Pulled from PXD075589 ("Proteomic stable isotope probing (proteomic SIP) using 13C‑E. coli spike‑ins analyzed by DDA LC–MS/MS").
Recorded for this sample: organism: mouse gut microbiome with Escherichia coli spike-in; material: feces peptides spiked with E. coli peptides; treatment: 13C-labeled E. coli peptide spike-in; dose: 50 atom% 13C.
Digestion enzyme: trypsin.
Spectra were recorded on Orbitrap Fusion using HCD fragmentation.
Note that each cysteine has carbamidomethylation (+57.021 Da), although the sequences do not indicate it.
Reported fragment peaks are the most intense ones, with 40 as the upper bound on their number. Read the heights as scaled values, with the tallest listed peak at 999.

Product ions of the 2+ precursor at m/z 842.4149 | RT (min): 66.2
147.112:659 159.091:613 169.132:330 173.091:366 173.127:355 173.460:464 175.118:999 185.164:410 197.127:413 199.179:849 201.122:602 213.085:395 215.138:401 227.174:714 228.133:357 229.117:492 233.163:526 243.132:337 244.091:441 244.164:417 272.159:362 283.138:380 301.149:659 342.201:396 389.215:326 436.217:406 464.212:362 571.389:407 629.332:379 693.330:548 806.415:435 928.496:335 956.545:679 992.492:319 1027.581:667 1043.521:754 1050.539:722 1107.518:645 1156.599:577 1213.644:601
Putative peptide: VSNYIDWINSVM(ox)AR
How sure: very high
PTMs: oxidation on M12; Elemental formula: C74H114N20O23S; Calculated mass: 1682.8086 Da; Precursor mass error: +3.9 ppm; Explained intensity: 37%; Bond coverage: 7 of 13
Fragment annotation: immonium W 159.091, y1 175.118, b3-H2O 283.138, b3 301.149, a4 436.217, b4 464.212, y6-CH4SO 629.332, y6 693.330, y7 806.415, y8-CH4SO 928.496, y8 992.492, y9-CH4SO 1043.521, y9 1107.518, y10-CH4SO 1156.599